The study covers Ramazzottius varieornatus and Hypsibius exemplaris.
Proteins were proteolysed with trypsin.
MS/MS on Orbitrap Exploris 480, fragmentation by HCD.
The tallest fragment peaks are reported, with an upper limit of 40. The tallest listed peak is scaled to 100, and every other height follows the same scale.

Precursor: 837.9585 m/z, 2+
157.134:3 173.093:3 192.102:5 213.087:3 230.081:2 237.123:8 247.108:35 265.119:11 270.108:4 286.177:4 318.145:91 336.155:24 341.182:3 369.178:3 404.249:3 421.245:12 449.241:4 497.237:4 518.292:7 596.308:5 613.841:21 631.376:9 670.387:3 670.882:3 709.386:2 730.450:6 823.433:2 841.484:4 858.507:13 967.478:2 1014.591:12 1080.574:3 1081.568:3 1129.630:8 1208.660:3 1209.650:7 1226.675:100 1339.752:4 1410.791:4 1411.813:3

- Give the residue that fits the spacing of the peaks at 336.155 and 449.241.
  Spacing 113.086 -> leucine or isoleucine (L/I), residue mass 113.084.

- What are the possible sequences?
  1) YTALPDGVQVLNSGIK: 99%

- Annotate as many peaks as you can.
  - int. TA, 173.093
- int. PD, 213.087
- a2, 237.123
- b2-H2O, 247.108
- b2, 265.119
- int. PDG, 270.108
- int. TAL, 286.177
- b3-H2O, 318.145
- b3, 336.155
- int. PDGV, 369.178
- y4, 404.249
- y8-NH3 2+, 421.245
- b4, 449.241
- int. PDGVQ, 497.237
- y5, 518.292
- int. PDGVQV, 596.308
- y12 2+, 613.841
- y6, 631.376
- y13 2+, 670.387
- y7, 730.450
- y8-NH3, 841.484
- y8, 858.507
- y10, 1014.591
- y11, 1129.630
- y12-H2O, 1208.660
- y12-NH3, 1209.650
- y12, 1226.675
- y13, 1339.752
- y14, 1410.791

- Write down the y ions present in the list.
  y4, y5, y6, y7, y8, y10, y11, y12, y13 and y14.